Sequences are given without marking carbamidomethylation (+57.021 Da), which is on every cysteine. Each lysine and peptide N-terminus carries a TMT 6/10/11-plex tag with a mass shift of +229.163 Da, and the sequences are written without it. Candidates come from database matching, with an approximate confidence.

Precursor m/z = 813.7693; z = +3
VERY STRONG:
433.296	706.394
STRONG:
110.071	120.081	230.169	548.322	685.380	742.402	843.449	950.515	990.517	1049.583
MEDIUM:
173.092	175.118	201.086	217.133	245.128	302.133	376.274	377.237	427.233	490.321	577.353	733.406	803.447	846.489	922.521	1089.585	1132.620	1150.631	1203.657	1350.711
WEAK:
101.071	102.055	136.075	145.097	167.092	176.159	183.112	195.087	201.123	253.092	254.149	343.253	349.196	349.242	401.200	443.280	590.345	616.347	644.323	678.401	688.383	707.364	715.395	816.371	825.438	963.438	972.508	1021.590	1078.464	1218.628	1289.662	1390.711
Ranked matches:
- FLSQ(deam)PFVTAEVFTGHDGK: firm, 99%
Theoretical neutral mass: 2438.2888 Da; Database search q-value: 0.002; Measured neutral mass: 2438.286 Da; Order not fixed by the main ion series: none
Explained peaks:
ion	m/z
immonium E	102.06
immonium H	110.07
immonium F	120.08
internal-TA-CO	145.10
internal-GH-CO	167.09
internal-TA	173.09
internal-LS-H2O	183.11
internal-GH	195.09
internal-AE	201.09
internal-LS	201.12
internal-PF-CO	217.13
cleaved tag	230.17
internal-PF	245.13
internal-HD	253.09
internal-TAE	302.13
a1	349.24
y1	376.27
b1	377.24
internal-VTAE	401.20
y2	433.30
b2	490.32
y3	548.32
b3	577.35
a4	678.40
y4	685.38
b4-H2O	688.38
b4	706.39
y5	742.40
b5	803.45
y6-H2O	825.44
y6	843.45
a6	922.52
b6	950.52
y7-H2O	972.51
y7	990.52
a7	1021.59
b7	1049.58
y8	1089.59
b8-H2O	1132.62
b8	1150.63
b9-H2O	1203.66
y9	1218.63
y10	1289.66
b10	1350.71
y11	1390.71

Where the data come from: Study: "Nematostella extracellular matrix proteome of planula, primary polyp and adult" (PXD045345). The origin of the sample is Nematostella vectensis. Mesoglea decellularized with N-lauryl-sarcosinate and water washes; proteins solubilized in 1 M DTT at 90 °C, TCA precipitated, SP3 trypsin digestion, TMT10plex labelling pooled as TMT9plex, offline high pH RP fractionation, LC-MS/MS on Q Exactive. The sample: material: decellularized mesoglea (extracellular matrix). The proteins had been digested by trypsin. Mass spectrometer: Q Exactive.